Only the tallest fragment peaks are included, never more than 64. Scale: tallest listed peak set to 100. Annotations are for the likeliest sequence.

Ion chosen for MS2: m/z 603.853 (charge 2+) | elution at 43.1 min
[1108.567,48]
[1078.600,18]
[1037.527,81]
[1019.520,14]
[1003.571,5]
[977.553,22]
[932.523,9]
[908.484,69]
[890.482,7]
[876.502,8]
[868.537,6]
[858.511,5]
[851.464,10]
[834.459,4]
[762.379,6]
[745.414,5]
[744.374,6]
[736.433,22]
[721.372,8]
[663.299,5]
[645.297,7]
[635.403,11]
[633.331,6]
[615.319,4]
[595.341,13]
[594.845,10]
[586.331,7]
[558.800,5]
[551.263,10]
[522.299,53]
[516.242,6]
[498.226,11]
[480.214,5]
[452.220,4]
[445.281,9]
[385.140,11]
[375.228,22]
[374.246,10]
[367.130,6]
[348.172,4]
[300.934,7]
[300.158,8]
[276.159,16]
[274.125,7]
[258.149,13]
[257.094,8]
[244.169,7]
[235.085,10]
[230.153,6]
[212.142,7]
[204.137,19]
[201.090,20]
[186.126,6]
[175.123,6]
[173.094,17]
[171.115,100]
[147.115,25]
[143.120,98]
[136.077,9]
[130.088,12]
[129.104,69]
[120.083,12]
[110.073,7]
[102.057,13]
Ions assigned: [(147.115, "y1"), (204.137, "y2"), (374.246, "y4"), (445.281, "y5"), (876.502, "y9"), (977.553, "y10"), (1078.600, "y11"), (230.153, "b2"), (890.482, "b9"), (1003.571, "b10"), (129.104, "y1-H2O"), (130.088, "y1-NH3"), (186.126, "y2-H2O"), (212.142, "b2-H2O"), (594.845, "prec-H2O^2+"), (595.341, "prec-NH3^2+"), (120.083, "immonium F")]
Call: KTTGFNIAGLGK
Certainty: 0.99
Competing matches: none found
Chemical formula: C54H91N15O16
Order not fixed by the main ion series: G4-I7
Apparently also in the isolation window: VAEGDTIFVEK (2+), giving b2 171.115, y2 276.159, b3 300.158, y3 375.228, y4 522.299, y6 736.433, y7 851.464, y8 908.484, y9 1037.527, y10 1108.567

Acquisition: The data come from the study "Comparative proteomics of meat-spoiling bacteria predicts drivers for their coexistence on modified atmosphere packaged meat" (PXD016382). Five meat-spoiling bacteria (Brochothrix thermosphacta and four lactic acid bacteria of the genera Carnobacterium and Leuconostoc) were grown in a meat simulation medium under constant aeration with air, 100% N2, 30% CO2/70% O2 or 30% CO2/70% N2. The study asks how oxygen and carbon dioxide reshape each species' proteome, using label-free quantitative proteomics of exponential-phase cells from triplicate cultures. Experimental condition: material: bacterial cells; medium: meat simulation medium; time: exponential growth phase. Enzymatic digestion was performed using trypsin. MS/MS on Q Exactive HF-X, fragmentation by HCD.